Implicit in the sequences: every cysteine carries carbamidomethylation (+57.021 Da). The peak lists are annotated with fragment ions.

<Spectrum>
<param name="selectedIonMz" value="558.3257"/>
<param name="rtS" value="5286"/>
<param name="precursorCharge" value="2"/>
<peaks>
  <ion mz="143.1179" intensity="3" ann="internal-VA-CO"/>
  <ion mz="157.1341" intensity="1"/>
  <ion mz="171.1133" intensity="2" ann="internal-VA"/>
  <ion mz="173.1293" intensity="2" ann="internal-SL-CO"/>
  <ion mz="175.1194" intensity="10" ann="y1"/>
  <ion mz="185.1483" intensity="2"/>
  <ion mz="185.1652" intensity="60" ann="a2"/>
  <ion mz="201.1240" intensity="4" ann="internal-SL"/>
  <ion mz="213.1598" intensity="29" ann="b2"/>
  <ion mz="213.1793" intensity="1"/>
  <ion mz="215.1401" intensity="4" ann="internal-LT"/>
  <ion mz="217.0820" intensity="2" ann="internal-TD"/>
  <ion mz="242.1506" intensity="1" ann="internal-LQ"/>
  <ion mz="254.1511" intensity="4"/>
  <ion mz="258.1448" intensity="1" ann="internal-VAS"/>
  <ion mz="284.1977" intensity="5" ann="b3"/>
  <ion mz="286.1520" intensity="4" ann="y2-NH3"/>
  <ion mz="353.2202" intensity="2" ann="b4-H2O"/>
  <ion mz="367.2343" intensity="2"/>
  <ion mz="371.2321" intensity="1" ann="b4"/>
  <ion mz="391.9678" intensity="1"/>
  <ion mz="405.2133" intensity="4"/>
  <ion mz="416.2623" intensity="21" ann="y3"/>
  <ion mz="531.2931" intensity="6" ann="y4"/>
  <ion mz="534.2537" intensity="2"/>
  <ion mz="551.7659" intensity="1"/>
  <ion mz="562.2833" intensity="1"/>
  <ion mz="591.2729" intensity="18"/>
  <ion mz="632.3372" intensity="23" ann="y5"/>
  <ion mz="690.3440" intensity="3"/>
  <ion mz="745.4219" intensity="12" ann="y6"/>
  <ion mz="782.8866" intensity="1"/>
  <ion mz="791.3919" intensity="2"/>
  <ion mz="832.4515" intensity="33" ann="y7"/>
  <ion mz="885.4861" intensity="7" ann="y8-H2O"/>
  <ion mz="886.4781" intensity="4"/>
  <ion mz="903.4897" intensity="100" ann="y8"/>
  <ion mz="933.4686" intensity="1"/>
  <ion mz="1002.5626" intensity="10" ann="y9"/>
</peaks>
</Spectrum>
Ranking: {"IVASLTDLQR": 0.99}
Chemical formula: C48H86N14O16 | Theoretical neutral mass: 1114.6346 Da | Precursor mass error: +2.0 ppm | Cleavages seen: 8 of 9 | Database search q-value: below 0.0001 | Protein: PilZ domain-containing protein (B9G79_04840, A0A1Z3N635) | Residues: 211-220 | Taxon: Bdellovibrio bacteriovorus | Measured neutral mass: 1114.637 Da | Order not shown by the fragments: L8-Q9
Probable co-eluting peptide: ELGIQAASDTVGETER, charge 3, m/z 559.28; its peaks: 405.2133 = y3, 534.2537 = y4, 591.2729 = y5, 690.3440 = y6, 791.3919 = y7

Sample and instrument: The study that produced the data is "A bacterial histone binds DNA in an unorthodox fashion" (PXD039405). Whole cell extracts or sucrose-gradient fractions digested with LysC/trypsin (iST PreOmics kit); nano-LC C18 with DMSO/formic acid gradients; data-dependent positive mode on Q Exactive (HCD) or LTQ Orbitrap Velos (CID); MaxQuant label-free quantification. Digest: trypsin. Fragmented using HCD.